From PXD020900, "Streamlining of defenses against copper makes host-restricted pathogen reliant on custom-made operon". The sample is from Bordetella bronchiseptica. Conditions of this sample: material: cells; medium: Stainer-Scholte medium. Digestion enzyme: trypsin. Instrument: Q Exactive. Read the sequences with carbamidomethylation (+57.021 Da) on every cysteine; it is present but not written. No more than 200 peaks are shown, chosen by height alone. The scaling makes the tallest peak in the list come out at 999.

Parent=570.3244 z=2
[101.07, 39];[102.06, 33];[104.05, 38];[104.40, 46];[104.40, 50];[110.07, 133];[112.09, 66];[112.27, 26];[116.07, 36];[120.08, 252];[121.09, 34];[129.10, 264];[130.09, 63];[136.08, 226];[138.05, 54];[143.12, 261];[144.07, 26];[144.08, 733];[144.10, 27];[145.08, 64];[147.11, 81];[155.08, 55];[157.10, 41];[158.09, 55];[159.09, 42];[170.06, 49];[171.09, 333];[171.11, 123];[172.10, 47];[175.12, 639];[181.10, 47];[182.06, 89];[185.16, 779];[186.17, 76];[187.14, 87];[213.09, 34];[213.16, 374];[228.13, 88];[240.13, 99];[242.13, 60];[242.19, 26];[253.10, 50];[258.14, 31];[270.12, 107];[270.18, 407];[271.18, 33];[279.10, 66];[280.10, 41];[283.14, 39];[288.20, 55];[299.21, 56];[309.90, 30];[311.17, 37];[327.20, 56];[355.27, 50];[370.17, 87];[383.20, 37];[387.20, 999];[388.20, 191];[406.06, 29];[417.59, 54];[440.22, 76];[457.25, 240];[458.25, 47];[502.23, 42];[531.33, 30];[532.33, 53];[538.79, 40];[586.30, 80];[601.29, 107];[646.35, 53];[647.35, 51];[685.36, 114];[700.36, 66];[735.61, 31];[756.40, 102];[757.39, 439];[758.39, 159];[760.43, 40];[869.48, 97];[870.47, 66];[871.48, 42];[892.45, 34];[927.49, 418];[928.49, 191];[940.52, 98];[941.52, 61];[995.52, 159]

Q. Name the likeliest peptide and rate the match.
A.
1. LVGIGVVDPDR (99%)

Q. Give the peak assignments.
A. 112.09 [Imm-R-NH3] | 129.10 [int VG-CO] | 143.12 [int GI-CO] | 157.10 [int VG] | 158.09 [y1-NH3+] | 171.11 [int GI] | 175.12 [y1+] | 185.16 [a2+] | 186.17 [a2+ 13C] | 213.09 [int DP] | 213.16 [b2+] | 228.13 [int GIG] | 242.19 [a3+] | 270.18 [b3+] | 327.20 [int VGIG] | 370.17 [y3-NH3+] | 387.20 [y3+] | 388.20 [y3+ 13C] | 502.23 [y4+] | 601.29 [y5+] | 700.36 [y6+] | 757.39 [y7+] | 758.39 [y7+ 13C] | 870.47 [y8+] | 927.49 [y9+] | 928.49 [y9+ 13C]

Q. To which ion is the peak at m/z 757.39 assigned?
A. Ion y7+ is the peak at m/z 757.39: the last 7 residues (GVVDPDR), charge 1+.

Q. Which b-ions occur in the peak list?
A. b2 and b3.